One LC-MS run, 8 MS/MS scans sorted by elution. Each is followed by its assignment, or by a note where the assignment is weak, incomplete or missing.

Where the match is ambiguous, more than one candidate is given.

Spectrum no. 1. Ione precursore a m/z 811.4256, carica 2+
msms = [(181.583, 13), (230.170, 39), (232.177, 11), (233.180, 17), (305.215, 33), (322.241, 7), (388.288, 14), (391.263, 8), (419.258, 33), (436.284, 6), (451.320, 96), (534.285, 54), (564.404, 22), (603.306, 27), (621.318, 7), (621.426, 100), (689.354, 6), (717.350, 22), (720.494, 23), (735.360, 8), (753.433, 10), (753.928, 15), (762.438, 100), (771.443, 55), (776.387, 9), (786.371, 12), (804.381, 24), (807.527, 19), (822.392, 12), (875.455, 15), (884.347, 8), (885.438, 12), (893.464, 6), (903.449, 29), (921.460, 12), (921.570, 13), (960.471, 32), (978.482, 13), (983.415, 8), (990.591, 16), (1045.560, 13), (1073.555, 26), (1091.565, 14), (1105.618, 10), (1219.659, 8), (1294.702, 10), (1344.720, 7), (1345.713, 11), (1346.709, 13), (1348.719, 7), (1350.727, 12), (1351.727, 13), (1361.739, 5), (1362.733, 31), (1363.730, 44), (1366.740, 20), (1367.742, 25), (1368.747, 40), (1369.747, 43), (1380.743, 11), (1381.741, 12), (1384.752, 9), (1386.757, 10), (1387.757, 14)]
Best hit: [+304.2071]-NDS[+79.9663]NSVGIK[+304.2071], 95%
Bonds covered: 8 of 8
Annotation:
451.32,y1 +K[+304.2071]
564.40,y2 +I
621.43,y3 +G
720.49,y4 +V
807.53,y5 +S
921.57,y6 +N
419.26,b1 +[+304.2071]-N
534.29,b2 +D
990.59,y7-H3PO4
1105.62,y8-H3PO4
603.31,b3-H3PO4
717.35,b4-H3PO4
804.38,b5-H3PO4
884.35,b5-H2O
903.45,b6-H3PO4
983.42,b6-H2O
960.47,b7-H3PO4
1073.56,b8-H3PO4
391.26,a1
762.44,p-H3PO4++
305.22,intact tag

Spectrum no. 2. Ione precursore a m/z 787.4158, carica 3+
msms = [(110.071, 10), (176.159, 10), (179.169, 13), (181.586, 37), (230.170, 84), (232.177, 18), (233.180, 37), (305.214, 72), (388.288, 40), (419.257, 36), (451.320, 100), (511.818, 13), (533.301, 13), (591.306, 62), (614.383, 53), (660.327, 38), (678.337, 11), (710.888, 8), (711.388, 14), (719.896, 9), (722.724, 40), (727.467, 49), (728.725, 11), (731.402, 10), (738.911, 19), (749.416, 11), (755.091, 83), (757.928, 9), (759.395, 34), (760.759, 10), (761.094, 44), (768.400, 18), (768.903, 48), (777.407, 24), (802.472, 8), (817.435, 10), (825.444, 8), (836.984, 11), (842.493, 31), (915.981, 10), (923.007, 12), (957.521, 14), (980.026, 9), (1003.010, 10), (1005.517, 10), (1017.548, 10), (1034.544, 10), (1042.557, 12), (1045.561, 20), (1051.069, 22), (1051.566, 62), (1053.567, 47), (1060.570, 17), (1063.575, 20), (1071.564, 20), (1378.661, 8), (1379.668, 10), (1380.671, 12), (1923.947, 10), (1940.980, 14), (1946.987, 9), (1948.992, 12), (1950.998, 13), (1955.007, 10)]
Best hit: [+304.2071]-NGDS[+79.9663]VK[+304.2071]NDDIYK[+304.2071], 99%
Bonds covered: 8 of 11
Annotation:
451.32,y1 +K[+304.2071]
614.38,y2 +Y
727.47,y3 +I
842.49,y4 +D
957.52,y5 +D
1071.56,y6 +N
419.26,b1 +[+304.2071]-N
591.31,b3 +GD
660.33,b4-H3PO4
759.40,b5-H3PO4
710.89,b8-H3PO4++
768.40,b9-H3PO4++
777.41,int. K[+304.2071]NDD
305.21,intact tag
711.39,b8-H3PO4++ 13C

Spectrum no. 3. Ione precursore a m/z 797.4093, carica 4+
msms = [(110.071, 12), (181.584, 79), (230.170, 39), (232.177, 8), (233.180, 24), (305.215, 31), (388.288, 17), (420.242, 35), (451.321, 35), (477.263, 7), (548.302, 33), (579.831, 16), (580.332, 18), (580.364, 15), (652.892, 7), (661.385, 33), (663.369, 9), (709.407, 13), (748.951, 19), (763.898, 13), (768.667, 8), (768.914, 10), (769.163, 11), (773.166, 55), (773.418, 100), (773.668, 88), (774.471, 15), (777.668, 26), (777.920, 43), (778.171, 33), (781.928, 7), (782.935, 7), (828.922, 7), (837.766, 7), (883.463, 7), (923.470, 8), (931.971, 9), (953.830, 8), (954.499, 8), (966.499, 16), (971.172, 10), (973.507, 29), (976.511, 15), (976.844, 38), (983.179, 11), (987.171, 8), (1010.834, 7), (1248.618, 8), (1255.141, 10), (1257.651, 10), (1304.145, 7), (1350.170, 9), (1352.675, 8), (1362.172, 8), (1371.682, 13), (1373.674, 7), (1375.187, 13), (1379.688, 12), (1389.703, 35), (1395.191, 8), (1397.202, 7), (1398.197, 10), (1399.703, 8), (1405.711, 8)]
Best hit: [+304.2071]-DGAIINNRPSS[+79.9663]DEEYK[+304.2071]EEK[+304.2071], 50%; alternatively [+304.2071]-DGAIINNRPS[+79.9663]SDEEYK[+304.2071]EEK[+304.2071], 50%
Annotation, taking the likeliest candidate:
451.32,y1 +K[+304.2071]
580.36,y2 +E
709.41,y3 +E
652.89,y5++ +YK[+304.2071]
781.93,y7++ +EE
420.24,b1 +[+304.2071]-D
477.26,b2 +G
548.30,b3 +A
661.39,b4 +I
774.47,b5 +I
579.83,b8++ +NNR
1304.15,b17++
773.42,y7-NH3++
1375.19,y18-H2O++
763.90,b12-H3PO4++
1255.14,b17-H3PO4++
305.22,intact tag
580.33,b8++ 13C

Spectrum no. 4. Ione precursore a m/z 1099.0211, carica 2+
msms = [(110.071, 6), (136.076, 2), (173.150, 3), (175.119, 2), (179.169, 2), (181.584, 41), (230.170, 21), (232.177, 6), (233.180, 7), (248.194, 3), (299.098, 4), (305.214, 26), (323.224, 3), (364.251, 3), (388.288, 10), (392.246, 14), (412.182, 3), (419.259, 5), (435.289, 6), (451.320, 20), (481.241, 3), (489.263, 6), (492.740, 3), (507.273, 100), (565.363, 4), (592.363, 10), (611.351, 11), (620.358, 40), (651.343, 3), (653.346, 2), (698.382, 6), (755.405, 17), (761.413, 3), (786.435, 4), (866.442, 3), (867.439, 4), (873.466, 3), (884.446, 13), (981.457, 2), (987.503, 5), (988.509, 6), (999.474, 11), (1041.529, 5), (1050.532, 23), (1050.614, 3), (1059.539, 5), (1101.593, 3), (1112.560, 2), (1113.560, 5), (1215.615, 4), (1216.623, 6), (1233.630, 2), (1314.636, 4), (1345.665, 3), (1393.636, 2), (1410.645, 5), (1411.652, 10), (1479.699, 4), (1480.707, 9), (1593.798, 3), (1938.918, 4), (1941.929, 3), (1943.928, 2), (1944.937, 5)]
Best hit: [+304.2071]-SDLPS[+79.9663]SNIDEGSC[+57.0215]K[+304.2071], 60%; alternatively [+304.2071]-SDLPSS[+79.9663]NIDEGSC[+57.0215]K[+304.2071], 40%
Annotation, taking the likeliest candidate:
451.32,y1 +K[+304.2071]
611.35,y2 +C[+57.0215]
698.38,y3 +S
755.41,y4 +G
884.45,y5 +E
999.47,y6 +D
1112.56,y7 +I
392.25,b1 +[+304.2071]-S
507.27,b2 +D
620.36,b3 +L
866.44,y5-H2O
981.46,y6-H2O
1479.70,y11-H3PO4
489.26,b2-H2O
786.44,b5-H3PO4
873.47,b6-H3PO4
987.50,b7-H3PO4
1215.62,b9-H3PO4
364.25,a1
592.36,a3
305.21,intact tag
988.51,b7-H3PO4 13C
1216.62,b9-H3PO4 13C

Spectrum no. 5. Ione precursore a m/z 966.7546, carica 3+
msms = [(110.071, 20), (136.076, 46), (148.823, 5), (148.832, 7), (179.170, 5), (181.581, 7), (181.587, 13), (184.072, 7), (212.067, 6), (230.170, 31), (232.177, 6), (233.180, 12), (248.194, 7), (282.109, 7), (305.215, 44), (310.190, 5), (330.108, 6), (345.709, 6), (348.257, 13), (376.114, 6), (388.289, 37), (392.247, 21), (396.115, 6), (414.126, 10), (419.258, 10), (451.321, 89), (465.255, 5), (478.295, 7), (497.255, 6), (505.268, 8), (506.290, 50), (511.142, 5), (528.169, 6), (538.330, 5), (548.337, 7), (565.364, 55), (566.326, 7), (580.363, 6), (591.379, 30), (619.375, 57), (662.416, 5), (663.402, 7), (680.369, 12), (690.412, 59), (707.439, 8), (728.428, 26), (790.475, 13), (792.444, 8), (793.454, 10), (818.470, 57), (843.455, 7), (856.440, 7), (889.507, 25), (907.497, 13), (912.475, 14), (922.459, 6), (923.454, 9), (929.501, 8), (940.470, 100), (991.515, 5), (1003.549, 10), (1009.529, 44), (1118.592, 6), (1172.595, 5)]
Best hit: [+304.2071]-SNIAQANNS[+79.9663]DDNYPS[+79.9663]DYNK[+304.2071], 98%
Bonds covered: 11 of 18
Annotation:
451.32,y1 +K[+304.2071]
565.36,y2 +N
728.43,y3 +Y
843.46,y4 +D
392.25,b1 +[+304.2071]-S
506.29,b2 +N
619.38,b3 +I
690.41,b4 +A
818.47,b5 +Q
889.51,b6 +A
1003.55,b7 +N
548.34,y2-NH3
912.48,y5-H3PO4
1009.53,y6-H3PO4
505.27,y6-H3PO4++
1172.60,y7-H3PO4
478.30,a2
591.38,a3
662.42,a4
790.48,a5
136.08,immonium Y
305.22,intact tag

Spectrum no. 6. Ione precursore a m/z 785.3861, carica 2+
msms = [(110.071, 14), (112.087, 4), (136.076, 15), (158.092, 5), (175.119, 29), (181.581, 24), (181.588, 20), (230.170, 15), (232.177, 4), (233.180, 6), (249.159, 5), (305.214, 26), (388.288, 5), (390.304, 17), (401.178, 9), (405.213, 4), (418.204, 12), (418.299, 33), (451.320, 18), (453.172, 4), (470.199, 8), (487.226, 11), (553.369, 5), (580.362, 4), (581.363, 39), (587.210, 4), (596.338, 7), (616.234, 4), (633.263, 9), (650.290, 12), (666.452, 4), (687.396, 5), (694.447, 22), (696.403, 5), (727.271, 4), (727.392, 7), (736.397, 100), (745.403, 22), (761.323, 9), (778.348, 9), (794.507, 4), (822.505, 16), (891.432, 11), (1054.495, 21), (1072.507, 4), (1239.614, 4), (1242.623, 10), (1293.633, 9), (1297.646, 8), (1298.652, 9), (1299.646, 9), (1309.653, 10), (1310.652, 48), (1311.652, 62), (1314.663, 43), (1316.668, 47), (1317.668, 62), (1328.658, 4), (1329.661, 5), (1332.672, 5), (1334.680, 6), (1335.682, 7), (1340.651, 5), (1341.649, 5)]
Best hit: [+304.2071]-LYIQYS[+79.9663]NER, 99%
Bonds covered: 6 of 8
Annotation:
175.12,y1 +R
418.20,y3 +NE
418.30,b1 +[+304.2071]-L
581.36,b2 +Y
694.45,b3 +I
822.51,b4 +Q
158.09,y1-NH3
401.18,y3-NH3
487.23,y4-H3PO4
650.29,y5-H3PO4
778.35,y6-H3PO4
891.43,y7-H3PO4
1054.50,y8-H3PO4
390.30,a1
553.37,a2
666.45,a3
794.51,a4
736.40,p-H3PO4++
405.21,int. YIQ
112.09,immonium R-NH3
136.08,immonium Y
305.21,intact tag

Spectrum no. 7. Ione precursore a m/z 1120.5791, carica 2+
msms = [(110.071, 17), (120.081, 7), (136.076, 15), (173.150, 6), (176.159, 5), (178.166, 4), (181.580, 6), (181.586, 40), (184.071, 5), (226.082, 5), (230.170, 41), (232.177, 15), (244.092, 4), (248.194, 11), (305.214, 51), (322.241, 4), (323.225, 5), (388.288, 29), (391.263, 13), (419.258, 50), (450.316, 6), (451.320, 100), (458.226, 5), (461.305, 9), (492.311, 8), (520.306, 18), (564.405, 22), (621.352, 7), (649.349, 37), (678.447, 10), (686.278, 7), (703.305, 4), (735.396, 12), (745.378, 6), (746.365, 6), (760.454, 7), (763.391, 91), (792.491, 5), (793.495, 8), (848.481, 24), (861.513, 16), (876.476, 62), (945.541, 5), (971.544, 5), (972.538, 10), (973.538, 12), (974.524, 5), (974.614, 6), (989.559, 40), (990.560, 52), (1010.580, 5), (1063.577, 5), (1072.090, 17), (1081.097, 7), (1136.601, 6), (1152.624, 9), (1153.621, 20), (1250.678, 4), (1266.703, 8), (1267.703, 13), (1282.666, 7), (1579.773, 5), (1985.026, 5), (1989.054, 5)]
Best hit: [+304.2071]-NTENILYES[+79.9663]NNIK[+304.2071], 99%
Bonds covered: 11 of 12
Annotation:
451.32,y1 +K[+304.2071]
564.41,y2 +I
678.45,y3 +N
792.49,y4 +N
419.26,b1 +[+304.2071]-N
520.31,b2 +T
649.35,b3 +E
763.39,b4 +N
876.48,b5 +I
989.56,b6 +L
1152.62,b7 +Y
861.51,y5-H3PO4
990.56,y6-H3PO4
1153.62,y7-H3PO4
1266.70,y8-H3PO4
745.38,b4-H2O
746.37,b4-NH3
971.54,b6-H2O
972.54,b6-NH3
391.26,a1
492.31,a2
621.35,a3
735.40,a4
848.48,a5
226.08,int. EN-H2O
244.09,int. EN
458.23,int. TENI
136.08,immonium Y
305.21,intact tag
973.54,b6-NH3 13C

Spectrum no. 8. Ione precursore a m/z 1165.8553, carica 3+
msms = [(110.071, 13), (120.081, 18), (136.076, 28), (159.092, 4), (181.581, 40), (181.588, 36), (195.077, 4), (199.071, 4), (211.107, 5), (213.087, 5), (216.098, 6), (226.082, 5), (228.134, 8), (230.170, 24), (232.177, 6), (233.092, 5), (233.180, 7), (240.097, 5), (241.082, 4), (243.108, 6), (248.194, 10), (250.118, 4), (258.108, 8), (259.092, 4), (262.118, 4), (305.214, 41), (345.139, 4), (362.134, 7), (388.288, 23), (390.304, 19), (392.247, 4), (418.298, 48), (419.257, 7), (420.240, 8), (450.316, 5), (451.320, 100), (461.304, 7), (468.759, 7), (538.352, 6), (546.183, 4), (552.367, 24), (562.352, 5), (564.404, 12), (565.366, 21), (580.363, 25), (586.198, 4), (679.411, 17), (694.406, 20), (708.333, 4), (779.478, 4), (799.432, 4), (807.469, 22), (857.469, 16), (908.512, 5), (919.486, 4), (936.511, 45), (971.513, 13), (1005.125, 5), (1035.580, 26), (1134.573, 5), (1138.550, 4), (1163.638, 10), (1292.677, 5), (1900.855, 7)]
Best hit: [+304.2071]-IFNQEVQETNIS[+79.9663]DYS[+79.9663]EYNYNEK[+304.2071], 30%; alternatively [+304.2071]-IFNQEVQET[+79.9663]NIS[+79.9663]DYSEYNYNEK[+304.2071], 20%; alternatively [+304.2071]-IFNQEVQET[+79.9663]NISDYS[+79.9663]EYNYNEK[+304.2071], 15%; alternatively [+304.2071]-IFNQEVQETNISDY[+79.9663]S[+79.9663]EYNYNEK[+304.2071], 15%; alternatively another sequence or form, 20%
Annotation, taking the likeliest candidate:
451.32,y1 +K[+304.2071]
580.36,y2 +E
694.41,y3 +N
857.47,y4 +Y
971.51,y5 +N
1134.57,y6 +Y
418.30,b1 +[+304.2071]-I
565.37,b2 +F
679.41,b3 +N
807.47,b4 +Q
936.51,b5 +E
1035.58,b6 +V
1163.64,b7 +Q
1292.68,b8 +E
562.35,y2-H2O
919.49,b5-NH3
390.30,a1
779.48,a4
908.51,a5
216.10,int. TN
228.13,int. VQ
240.10,int. QE-H2O
243.11,int. NQ
258.11,int. QE
262.12,int. FN
345.14,int. ETN
120.08,immonium F
136.08,immonium Y
305.21,intact tag

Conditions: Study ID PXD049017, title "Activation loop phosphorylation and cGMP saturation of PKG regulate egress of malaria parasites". The sample was obtained from Plasmodium falciparum 3D7. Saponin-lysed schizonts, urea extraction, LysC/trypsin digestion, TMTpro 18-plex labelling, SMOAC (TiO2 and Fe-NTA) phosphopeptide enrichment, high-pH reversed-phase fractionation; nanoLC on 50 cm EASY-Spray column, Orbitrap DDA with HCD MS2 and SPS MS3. The protease here was trypsin. MS instrument: Orbitrap Eclipse | fragmentation: HCD.